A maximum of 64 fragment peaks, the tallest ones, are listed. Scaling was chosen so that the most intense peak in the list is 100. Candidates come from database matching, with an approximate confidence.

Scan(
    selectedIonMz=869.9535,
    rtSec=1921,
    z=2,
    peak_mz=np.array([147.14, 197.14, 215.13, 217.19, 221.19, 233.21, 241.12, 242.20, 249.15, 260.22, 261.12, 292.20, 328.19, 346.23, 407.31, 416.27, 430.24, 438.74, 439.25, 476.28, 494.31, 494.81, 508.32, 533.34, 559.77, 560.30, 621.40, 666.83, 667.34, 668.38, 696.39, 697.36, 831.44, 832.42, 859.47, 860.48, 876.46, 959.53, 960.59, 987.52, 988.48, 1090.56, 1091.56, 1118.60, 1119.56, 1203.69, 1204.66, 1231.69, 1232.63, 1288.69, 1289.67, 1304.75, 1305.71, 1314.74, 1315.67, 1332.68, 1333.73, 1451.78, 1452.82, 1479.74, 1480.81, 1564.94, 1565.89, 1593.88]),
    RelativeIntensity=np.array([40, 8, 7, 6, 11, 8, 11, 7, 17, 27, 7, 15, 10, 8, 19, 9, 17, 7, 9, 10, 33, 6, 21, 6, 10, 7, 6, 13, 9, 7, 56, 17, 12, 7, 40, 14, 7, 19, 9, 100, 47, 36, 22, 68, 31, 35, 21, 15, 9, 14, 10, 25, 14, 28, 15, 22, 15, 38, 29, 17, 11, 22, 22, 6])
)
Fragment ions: y1 147.14 | y2 260.22 | y3 407.31 | y4 508.32 | y5 621.40 | b4 476.28 | b5 533.34 | b6 696.39 | b7 859.47 | b7^2 430.24 | b8 987.52 | b8^2 494.31 | b9 1118.60 | b9^2 559.77 | b10 1231.69 | b11 1332.68 | b11^2 666.83 | b12 1479.74 | b2-17 241.12 | b11-18 1314.74 | a7 831.44 | a8 959.53 | a9 1090.56 | a12 1451.78 | b6 M+1 697.36 | b7 M+1 860.48 | b8 M+1 988.48 | b9 M+1 1119.56 | b10 M+1 1232.63 | b11 M+1 1333.73 | b12 M+1 1480.81
Ranking: {"TRAFGYYQMITFLK": "99%"}
Calculated mass: 1737.8912 Da
Protein's organism: Chlamydomonas reinhardtii
Precursor neutral mass: 1737.892 Da

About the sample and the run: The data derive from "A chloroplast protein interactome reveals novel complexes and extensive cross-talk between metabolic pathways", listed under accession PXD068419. The origin of the sample is Chlamydomonas reinhardtii. Experimental condition: material: cells; genotype: expressing Venus-3xFLAG-tagged chloroplast protein; treatment: anti-FLAG affinity purification; medium: TP medium, air bubbling, 150 umol photons m-2 s-1 light; extract: FLAG pull-down eluate, in-gel tryptic digest. Enzyme used for proteolysis: trypsin. Measurements were performed with Orbitrap Fusion Lumos as the instrument. MS2 resolution: low (0.5 m/z tolerance).